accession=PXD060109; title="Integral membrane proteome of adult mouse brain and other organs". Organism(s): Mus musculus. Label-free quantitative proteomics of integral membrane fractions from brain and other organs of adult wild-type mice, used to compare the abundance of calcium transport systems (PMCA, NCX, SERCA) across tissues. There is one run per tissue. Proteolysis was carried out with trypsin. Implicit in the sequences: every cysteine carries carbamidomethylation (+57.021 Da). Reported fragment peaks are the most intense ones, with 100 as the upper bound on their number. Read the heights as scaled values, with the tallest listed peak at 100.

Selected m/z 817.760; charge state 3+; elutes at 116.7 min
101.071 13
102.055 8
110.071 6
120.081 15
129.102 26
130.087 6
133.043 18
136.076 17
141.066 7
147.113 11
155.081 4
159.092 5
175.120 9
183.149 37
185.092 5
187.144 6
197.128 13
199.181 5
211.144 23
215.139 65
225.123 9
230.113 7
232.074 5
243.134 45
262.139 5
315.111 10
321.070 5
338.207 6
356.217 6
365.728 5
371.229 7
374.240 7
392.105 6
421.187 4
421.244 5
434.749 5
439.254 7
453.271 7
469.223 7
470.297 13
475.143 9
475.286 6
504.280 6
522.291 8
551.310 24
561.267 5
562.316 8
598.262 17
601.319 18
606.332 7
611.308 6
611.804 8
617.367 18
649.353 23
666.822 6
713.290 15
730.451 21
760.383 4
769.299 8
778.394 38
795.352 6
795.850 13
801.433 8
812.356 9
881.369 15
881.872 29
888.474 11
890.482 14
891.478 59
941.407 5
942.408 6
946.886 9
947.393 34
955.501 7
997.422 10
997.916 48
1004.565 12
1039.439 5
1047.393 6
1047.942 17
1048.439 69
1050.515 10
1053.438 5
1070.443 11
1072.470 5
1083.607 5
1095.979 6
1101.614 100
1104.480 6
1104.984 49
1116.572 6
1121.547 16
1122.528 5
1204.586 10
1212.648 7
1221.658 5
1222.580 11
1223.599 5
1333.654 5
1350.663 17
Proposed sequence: KLEVFLCCATQPIIESSTNIK, probability 99%
Modified residues: only the fixed ones | Formula: C107H179N27O34S2 | Explained intensity: 41% | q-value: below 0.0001 | Source protein: Protein XRP2 (Rp2, Q9EPK2) | Observed mass: 2450.258 Da
Annotated peaks: 147.113 is y1; 374.240 is y3; 475.286 is y4; 562.316 is y5; 649.353 is y6; 778.394 is y7; 891.478 is y8; 1004.565 is y9; 1101.614 is y10; 551.310 is y10++; 371.229 is b3; 470.297 is b4; 617.367 is b5; 730.451 is b6; 365.728 is b6++; 890.482 is b7; 1050.515 is b8; 1121.547 is b9; 611.804 is b10++; 1350.663 is b11; 129.102 is y1-H2O; 130.087 is y1-NH3; 760.383 is y7-H2O; 1083.607 is y10-H2O; 1212.648 is y11-NH3; 606.332 is y11-H2O++; 453.271 is b4-NH3; 1204.586 is b10-H2O; 666.822 is b11-H2O++; 338.207 is IIE-H2O internal; 356.217 is IIE internal; 392.105 is CCA internal; 421.187 is FLC internal; 101.071 is imm(Q); 102.055 is imm(E); 120.081 is imm(F); 133.043 is imm(C(cam))